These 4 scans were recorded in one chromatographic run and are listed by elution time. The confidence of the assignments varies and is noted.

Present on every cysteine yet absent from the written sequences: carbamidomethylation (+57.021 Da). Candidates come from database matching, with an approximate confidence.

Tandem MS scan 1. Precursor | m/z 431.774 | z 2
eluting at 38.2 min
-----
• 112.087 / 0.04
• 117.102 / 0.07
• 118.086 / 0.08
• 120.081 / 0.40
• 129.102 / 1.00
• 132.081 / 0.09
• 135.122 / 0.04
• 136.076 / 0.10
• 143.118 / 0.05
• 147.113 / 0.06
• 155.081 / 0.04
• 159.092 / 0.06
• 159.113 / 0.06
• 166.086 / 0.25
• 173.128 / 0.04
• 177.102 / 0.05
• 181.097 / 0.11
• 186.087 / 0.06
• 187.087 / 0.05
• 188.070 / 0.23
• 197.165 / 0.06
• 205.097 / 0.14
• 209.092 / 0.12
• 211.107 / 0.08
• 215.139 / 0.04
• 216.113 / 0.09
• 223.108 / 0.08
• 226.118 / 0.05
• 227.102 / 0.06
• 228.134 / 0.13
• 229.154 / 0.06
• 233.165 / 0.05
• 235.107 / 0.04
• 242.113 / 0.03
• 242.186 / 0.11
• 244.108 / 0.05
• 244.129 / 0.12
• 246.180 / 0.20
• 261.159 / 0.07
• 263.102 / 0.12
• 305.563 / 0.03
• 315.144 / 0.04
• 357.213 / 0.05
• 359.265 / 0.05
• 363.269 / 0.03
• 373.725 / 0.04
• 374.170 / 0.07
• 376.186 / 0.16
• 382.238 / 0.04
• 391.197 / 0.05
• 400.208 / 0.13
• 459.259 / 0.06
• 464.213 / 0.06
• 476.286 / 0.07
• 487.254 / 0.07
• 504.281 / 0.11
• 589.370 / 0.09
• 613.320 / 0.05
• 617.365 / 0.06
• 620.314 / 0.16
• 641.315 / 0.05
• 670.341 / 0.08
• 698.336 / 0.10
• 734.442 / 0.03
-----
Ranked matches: unknown
Observed mass: 861.533 Da

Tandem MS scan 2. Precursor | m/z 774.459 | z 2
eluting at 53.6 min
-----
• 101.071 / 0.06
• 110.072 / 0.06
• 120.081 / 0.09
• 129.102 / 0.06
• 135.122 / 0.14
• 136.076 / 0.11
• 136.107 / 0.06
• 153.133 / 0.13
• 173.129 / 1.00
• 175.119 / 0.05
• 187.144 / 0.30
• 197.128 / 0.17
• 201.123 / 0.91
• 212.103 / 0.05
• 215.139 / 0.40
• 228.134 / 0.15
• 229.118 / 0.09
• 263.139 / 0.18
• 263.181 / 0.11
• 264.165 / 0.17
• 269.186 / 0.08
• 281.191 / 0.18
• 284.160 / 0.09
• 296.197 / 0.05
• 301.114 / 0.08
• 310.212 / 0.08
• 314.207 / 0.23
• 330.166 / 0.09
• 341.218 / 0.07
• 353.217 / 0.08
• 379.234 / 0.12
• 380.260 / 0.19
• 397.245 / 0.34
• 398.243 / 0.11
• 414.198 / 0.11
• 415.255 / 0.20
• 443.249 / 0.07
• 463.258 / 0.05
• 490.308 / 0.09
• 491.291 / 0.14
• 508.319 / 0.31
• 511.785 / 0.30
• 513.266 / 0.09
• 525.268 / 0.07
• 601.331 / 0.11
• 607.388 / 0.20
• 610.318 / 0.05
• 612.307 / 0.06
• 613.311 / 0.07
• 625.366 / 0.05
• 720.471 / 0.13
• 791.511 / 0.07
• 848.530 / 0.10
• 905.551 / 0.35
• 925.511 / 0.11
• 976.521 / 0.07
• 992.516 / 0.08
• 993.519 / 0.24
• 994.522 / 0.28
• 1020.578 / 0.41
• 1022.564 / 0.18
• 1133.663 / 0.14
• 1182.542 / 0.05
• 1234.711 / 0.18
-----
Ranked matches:
  SIITLDGGALVQVQK[+6.0201] - firm, 99%
Formula: C62[13C]6H120N18O22
Observed mass: 1546.903 Da
Order not shown by the fragments: S1-I2
Fragment annotation:
-----
• 101.071 / 0.06 [immonium Q]
• 110.072 / 0.06 [?]
• 120.081 / 0.09 [?]
• 129.102 / 0.06 [?]
• 135.122 / 0.14 [y1-H2O]
• 136.076 / 0.11 [?]
• 136.107 / 0.06 [y1-NH3]
• 153.133 / 0.13 [y1]
• 173.129 / 1.00 [a2]
• 175.119 / 0.05 [?]
• 187.144 / 0.30 [int IT-CO]
• 197.128 / 0.17 [int IT-H2O]
• 201.123 / 0.91 [b2]
• 212.103 / 0.05 [?]
• 215.139 / 0.40 [int IT]
• 228.134 / 0.15 [int VQ]
• 229.118 / 0.09 [int LD]
• 263.139 / 0.18 [?]
• 263.181 / 0.11 [y2-H2O]
• 264.165 / 0.17 [y2-NH3]
• 269.186 / 0.08 [?]
• 281.191 / 0.18 [y2]
• 284.160 / 0.09 [?]
• 296.197 / 0.05 [b3-H2O]
• 301.114 / 0.08 [int DGGA]
• 310.212 / 0.08 [?]
• 314.207 / 0.23 [b3]
• 330.166 / 0.09 [int TLD]
• 341.218 / 0.07 [int LVQ]
• 353.217 / 0.08 [?]
• 379.234 / 0.12 [?]
• 380.260 / 0.19 [y3]
• 397.245 / 0.34 [b4-H2O]
• 398.243 / 0.11 [?]
• 414.198 / 0.11 [?]
• 415.255 / 0.20 [b4]
• 443.249 / 0.07 [int ITLD]
• 463.258 / 0.05 [?]
• 490.308 / 0.09 [y4-H2O]
• 491.291 / 0.14 [y4-NH3]
• 508.319 / 0.31 [y4]
• 511.785 / 0.30 [?]
• 513.266 / 0.09 [?]
• 525.268 / 0.07 [?]
• 601.331 / 0.11 [?]
• 607.388 / 0.20 [y5]
• 610.318 / 0.05 [?]
• 612.307 / 0.06 [?]
• 613.311 / 0.07 [?]
• 625.366 / 0.05 [?]
• 720.471 / 0.13 [y6]
• 791.511 / 0.07 [y7]
• 848.530 / 0.10 [y8]
• 905.551 / 0.35 [y9]
• 925.511 / 0.11 [?]
• 976.521 / 0.07 [?]
• 992.516 / 0.08 [?]
• 993.519 / 0.24 [?]
• 994.522 / 0.28 [?]
• 1020.578 / 0.41 [y10]
• 1022.564 / 0.18 [?]
• 1133.663 / 0.14 [y11]
• 1182.542 / 0.05 [?]
• 1234.711 / 0.18 [y12]
-----

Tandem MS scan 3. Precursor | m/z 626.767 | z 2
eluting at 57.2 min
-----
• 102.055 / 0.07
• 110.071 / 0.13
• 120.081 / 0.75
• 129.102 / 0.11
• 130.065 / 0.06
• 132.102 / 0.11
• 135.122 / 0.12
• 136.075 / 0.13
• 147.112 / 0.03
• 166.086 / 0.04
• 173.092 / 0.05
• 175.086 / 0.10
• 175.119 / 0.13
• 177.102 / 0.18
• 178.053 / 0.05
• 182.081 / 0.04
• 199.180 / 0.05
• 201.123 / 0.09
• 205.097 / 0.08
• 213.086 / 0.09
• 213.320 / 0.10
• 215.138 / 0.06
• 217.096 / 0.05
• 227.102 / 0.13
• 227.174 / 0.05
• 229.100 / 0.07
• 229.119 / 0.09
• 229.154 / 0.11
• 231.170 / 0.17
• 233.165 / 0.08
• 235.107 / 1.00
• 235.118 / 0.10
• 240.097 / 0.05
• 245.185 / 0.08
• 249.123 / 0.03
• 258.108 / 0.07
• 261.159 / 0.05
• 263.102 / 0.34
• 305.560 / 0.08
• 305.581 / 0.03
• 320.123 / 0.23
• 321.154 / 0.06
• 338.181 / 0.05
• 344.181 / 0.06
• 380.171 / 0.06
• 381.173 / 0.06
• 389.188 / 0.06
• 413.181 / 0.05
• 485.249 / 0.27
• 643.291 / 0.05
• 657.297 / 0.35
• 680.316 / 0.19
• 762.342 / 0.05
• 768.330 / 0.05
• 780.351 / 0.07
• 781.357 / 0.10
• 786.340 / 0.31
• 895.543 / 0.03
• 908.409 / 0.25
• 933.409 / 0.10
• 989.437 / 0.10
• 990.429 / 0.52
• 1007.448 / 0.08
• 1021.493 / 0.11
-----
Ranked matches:
  DFGFEGDFYR - firm, 99%
Formula: C59H73N13O18
Observed mass: 1251.519 Da
Order not shown by the fragments: D1-F2, G6-D7
Fragment annotation:
-----
• 102.055 / 0.07 [immonium E]
• 110.071 / 0.13 [?]
• 120.081 / 0.75 [immonium F]
• 129.102 / 0.11 [?]
• 130.065 / 0.06 [?]
• 132.102 / 0.11 [?]
• 135.122 / 0.12 [?]
• 136.075 / 0.13 [immonium Y]
• 147.112 / 0.03 [?]
• 166.086 / 0.04 [?]
• 173.092 / 0.05 [?]
• 175.086 / 0.10 [?]
• 175.119 / 0.13 [y1]
• 177.102 / 0.18 [int FG-CO]
• 178.053 / 0.05 [?]
• 182.081 / 0.04 [?]
• 199.180 / 0.05 [?]
• 201.123 / 0.09 [?]
• 205.097 / 0.08 [int FG]
• 213.086 / 0.09 [?]
• 213.320 / 0.10 [?]
• 215.138 / 0.06 [?]
• 217.096 / 0.05 [?]
• 227.102 / 0.13 [?]
• 227.174 / 0.05 [?]
• 229.100 / 0.07 [?]
• 229.119 / 0.09 [?]
• 229.154 / 0.11 [?]
• 231.170 / 0.17 [?]
• 233.165 / 0.08 [?]
• 235.107 / 1.00 [a2]
• 235.118 / 0.10 [?]
• 240.097 / 0.05 [?]
• 245.185 / 0.08 [?]
• 249.123 / 0.03 [?]
• 258.108 / 0.07 [?]
• 261.159 / 0.05 [?]
• 263.102 / 0.34 [b2]
• 305.560 / 0.08 [?]
• 305.581 / 0.03 [?]
• 320.123 / 0.23 [b3]
• 321.154 / 0.06 [y2-NH3]
• 338.181 / 0.05 [y2]
• 344.181 / 0.06 [?]
• 380.171 / 0.06 [?]
• 381.173 / 0.06 [?]
• 389.188 / 0.06 [?]
• 413.181 / 0.05 [?]
• 485.249 / 0.27 [y3]
• 643.291 / 0.05 [?]
• 657.297 / 0.35 [y5]
• 680.316 / 0.19 [?]
• 762.342 / 0.05 [?]
• 768.330 / 0.05 [y6-H2O]
• 780.351 / 0.07 [?]
• 781.357 / 0.10 [?]
• 786.340 / 0.31 [y6]
• 895.543 / 0.03 [?]
• 908.409 / 0.25 [?]
• 933.409 / 0.10 [y7]
• 989.437 / 0.10 [?]
• 990.429 / 0.52 [y8]
• 1007.448 / 0.08 [?]
• 1021.493 / 0.11 [?]
-----

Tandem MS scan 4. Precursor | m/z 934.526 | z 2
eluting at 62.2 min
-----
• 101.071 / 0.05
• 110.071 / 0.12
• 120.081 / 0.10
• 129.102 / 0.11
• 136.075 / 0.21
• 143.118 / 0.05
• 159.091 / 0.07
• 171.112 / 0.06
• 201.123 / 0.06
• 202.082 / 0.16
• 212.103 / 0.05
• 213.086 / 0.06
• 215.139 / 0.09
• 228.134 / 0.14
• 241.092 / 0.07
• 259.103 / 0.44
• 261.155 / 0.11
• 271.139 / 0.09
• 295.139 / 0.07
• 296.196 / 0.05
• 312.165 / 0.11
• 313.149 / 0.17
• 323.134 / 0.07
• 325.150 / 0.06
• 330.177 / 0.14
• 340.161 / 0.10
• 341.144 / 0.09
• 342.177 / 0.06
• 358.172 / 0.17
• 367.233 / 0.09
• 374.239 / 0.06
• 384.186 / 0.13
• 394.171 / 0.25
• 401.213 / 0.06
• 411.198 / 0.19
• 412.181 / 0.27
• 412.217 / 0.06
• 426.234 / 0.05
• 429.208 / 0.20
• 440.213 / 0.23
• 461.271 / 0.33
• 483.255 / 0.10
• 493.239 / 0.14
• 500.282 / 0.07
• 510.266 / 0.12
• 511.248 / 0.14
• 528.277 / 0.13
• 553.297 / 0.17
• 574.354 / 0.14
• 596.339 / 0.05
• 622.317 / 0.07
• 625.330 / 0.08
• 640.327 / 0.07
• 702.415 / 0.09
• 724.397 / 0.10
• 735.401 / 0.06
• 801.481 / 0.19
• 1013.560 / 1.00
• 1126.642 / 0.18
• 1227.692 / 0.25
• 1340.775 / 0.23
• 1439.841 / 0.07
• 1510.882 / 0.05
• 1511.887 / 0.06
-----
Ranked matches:
  SNGVAVLTIPDVQISLGGK - firm, 99%
Formula: C82H142N22O27
Observed mass: 1867.037 Da
Order not shown by the fragments: S1-N2, P10-D11, G17-K19
Fragment annotation:
-----
• 101.071 / 0.05 [immonium Q]
• 110.071 / 0.12 [?]
• 120.081 / 0.10 [?]
• 129.102 / 0.11 [y1-H2O]
• 136.075 / 0.21 [?]
• 143.118 / 0.05 [int VA-CO]
• 159.091 / 0.07 [?]
• 171.112 / 0.06 [int VA]
• 201.123 / 0.06 [int IS]
• 202.082 / 0.16 [b2]
• 212.103 / 0.05 [?]
• 213.086 / 0.06 [int PD]
• 215.139 / 0.09 [int LT]
• 228.134 / 0.14 [int VQ]
• 241.092 / 0.07 [b3-H2O]
• 259.103 / 0.44 [b3]
• 261.155 / 0.11 [y3]
• 271.139 / 0.09 [int NGV]
• 295.139 / 0.07 [?]
• 296.196 / 0.05 [?]
• 312.165 / 0.11 [?]
• 313.149 / 0.17 [?]
• 323.134 / 0.07 [?]
• 325.150 / 0.06 [?]
• 330.177 / 0.14 [a4]
• 340.161 / 0.10 [b4-H2O]
• 341.144 / 0.09 [b4-NH3]
• 342.177 / 0.06 [int NGVA]
• 358.172 / 0.17 [b4]
• 367.233 / 0.09 [?]
• 374.239 / 0.06 [y4]
• 384.186 / 0.13 [?]
• 394.171 / 0.25 [?]
• 401.213 / 0.06 [a5]
• 411.198 / 0.19 [b5-H2O]
• 412.181 / 0.27 [b5-NH3]
• 412.217 / 0.06 [?]
• 426.234 / 0.05 [?]
• 429.208 / 0.20 [b5]
• 440.213 / 0.23 [int PDVQ]
• 461.271 / 0.33 [y5]
• 483.255 / 0.10 [?]
• 493.239 / 0.14 [?]
• 500.282 / 0.07 [a6]
• 510.266 / 0.12 [b6-H2O]
• 511.248 / 0.14 [b6-NH3]
• 528.277 / 0.13 [b6]
• 553.297 / 0.17 [int PDVQI]
• 574.354 / 0.14 [y6]
• 596.339 / 0.05 [?]
• 622.317 / 0.07 [?]
• 625.330 / 0.08 [?]
• 640.327 / 0.07 [int PDVQIS]
• 702.415 / 0.09 [y7]
• 724.397 / 0.10 [b8-H2O]
• 735.401 / 0.06 [?]
• 801.481 / 0.19 [y8]
• 1013.560 / 1.00 [y10]
• 1126.642 / 0.18 [y11]
• 1227.692 / 0.25 [y12]
• 1340.775 / 0.23 [y13]
• 1439.841 / 0.07 [y14]
• 1510.882 / 0.05 [y15]
• 1511.887 / 0.06 [y15 M+1]
-----

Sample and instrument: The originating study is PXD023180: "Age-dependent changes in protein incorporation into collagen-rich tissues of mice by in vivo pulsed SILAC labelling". Sample species: Mus musculus. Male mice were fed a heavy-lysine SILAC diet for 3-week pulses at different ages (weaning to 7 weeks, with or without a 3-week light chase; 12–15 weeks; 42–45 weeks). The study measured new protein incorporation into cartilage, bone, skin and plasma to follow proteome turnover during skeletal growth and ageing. Conditions of this sample: treatment: pulsed SILAC heavy lysine diet. Protease: trypsin. Precursors were fragmented using HCD.